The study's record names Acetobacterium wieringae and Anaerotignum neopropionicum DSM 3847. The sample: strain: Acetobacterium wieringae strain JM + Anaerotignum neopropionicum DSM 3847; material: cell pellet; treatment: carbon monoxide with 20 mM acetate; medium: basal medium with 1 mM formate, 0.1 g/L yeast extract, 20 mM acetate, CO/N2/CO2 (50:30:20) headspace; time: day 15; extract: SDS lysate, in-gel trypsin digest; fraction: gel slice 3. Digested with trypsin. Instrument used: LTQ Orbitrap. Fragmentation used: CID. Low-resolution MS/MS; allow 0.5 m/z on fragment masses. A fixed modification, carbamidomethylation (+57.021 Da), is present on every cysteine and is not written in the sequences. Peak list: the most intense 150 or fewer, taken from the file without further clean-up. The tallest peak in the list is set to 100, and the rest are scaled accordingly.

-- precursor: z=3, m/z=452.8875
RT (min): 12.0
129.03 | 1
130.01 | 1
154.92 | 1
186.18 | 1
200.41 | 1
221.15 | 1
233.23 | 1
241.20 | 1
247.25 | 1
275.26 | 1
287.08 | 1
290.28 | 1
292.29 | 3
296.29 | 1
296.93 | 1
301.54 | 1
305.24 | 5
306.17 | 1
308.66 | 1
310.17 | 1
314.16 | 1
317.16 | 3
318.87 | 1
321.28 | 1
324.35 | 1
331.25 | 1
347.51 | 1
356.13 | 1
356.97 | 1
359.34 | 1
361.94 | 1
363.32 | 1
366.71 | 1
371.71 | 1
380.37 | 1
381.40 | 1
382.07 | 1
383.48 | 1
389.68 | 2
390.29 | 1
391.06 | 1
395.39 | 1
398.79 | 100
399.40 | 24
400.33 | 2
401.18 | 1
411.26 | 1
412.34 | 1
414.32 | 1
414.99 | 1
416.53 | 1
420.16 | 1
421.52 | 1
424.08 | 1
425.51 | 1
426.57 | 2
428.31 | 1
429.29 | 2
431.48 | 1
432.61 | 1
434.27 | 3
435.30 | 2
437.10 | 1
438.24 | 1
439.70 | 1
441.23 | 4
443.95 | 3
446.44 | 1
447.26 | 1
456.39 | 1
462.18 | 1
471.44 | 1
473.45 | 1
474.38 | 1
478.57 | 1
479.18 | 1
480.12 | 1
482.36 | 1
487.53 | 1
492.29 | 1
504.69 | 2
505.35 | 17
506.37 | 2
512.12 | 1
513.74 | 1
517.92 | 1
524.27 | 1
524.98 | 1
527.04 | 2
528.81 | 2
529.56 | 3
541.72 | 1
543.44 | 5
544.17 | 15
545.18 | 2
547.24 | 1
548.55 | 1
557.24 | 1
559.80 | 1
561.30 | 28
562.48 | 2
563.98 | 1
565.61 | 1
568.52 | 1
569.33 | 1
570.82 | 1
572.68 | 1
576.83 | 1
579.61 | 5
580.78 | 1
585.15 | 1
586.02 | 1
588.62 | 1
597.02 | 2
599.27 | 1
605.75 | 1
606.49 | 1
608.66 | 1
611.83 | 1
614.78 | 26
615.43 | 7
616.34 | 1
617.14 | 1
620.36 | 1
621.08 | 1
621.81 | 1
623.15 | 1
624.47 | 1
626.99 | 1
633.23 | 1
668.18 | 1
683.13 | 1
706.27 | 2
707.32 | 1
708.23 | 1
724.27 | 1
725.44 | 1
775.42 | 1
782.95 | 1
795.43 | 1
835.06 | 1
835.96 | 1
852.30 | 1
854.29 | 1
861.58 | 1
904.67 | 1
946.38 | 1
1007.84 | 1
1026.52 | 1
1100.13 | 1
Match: KAMDDYKAETGK
ID confidence: very high, 99%
Could also be: none found
Mods: none
Elemental formula: C57H93N15O21S
Theoretical neutral mass: 1355.6391 Da
Mass error: +1.1 ppm
Share of listed intensity explained: 61%
Neutral mass: 1355.641 Da
Interpreted peaks:
- 305.24: y3
- 434.27: y4
- 505.35: y5
- 317.16: y6^2
- 398.79: y7^2
- 579.61: y10^2
- 614.78: y11^2
- 561.30: b5
- 389.68: y7-18^2
- 429.29: b4-17
- 543.44: b5-18
- 544.17: b5-17
- 506.37: y5 13C
- 545.18: b5-17 13C
- 562.48: b5 13C